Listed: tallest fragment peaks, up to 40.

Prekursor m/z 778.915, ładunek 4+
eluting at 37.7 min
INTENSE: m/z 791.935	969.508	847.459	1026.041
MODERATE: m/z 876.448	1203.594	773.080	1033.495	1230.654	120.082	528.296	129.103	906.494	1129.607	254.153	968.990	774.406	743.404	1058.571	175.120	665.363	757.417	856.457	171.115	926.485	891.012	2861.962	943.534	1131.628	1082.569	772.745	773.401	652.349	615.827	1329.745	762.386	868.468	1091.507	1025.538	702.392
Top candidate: IKDIDADDFVAVVEPGVVTADLQAEAAGKR
Estimated probability: 0.90
Explained intensity: 56%
Bond coverage: 12 of 29
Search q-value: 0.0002
Protein: FAD/FMN-containing dehydrogenase (C3Y92_16720, A0A4P6HTL0)
Residues: 101-130
Peak assignments:
mz,ion
120.08,Imm-F
171.12,VA internal
175.12,y1
254.15,PGV internal
528.30,y16^3+
615.83,y12^2+
665.36,y13^2+
702.39,y7
743.40,y15^2+
774.41,precursor-H2O^4+
791.94,y16^2+
847.46,y17-H2O^2+
856.46,y17^2+
943.53,y9
1033.50,b9
1058.57,y10
1129.61,y11
1203.59,b11
1230.65,y12

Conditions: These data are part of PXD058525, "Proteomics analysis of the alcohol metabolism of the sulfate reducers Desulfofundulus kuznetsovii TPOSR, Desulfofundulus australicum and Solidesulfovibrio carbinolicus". Sample conditions: material: cells; genotype: wild type; treatment: electron donor: ethanol; dose: 20 mM; medium: sulfate basal medium with cobalt and vitamin B12; time: mid-exponential phase. Proteolysis: trypsin. The instrument was Orbitrap Exploris 480, and the fragmentation method was HCD.